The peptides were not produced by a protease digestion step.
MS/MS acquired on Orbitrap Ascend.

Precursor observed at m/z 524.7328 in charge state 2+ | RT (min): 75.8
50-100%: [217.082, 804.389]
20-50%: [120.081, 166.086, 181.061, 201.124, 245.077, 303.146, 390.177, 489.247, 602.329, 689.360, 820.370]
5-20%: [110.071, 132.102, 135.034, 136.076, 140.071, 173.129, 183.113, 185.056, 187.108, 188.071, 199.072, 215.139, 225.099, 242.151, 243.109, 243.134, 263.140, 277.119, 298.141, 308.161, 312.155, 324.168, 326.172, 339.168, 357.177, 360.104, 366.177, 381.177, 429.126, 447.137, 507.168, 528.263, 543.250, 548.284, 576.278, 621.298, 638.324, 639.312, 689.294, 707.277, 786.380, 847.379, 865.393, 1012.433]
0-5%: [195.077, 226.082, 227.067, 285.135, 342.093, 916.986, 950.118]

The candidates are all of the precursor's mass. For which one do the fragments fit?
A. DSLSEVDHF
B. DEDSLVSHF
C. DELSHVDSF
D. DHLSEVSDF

Answer: B
Ion matches (b and y): 2 for A, 10 for B, 3 for C and 2 for D.

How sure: almost certain
Peak identities: 110.071 -> Imm-H | 120.081 -> Imm-F | 166.086 -> y1 | 173.129 -> internal-SL-CO | 183.113 -> internal-SL-H2O | 187.108 -> internal-VS | 201.124 -> internal-SL | 217.082 -> a2 | 225.099 -> internal-SH | 227.067 -> b2-H2O | 245.077 -> b2 | 285.135 -> y2-H2O | 303.146 -> y2 | 324.168 -> internal-VSH | 342.093 -> b3-H2O | 360.104 -> b3 | 390.177 -> y3 | 429.126 -> b4-H2O | 447.137 -> b4 | 489.247 -> y4 | 602.329 -> y5 | 689.360 -> y6 | 786.380 -> y7-H2O | 804.389 -> y7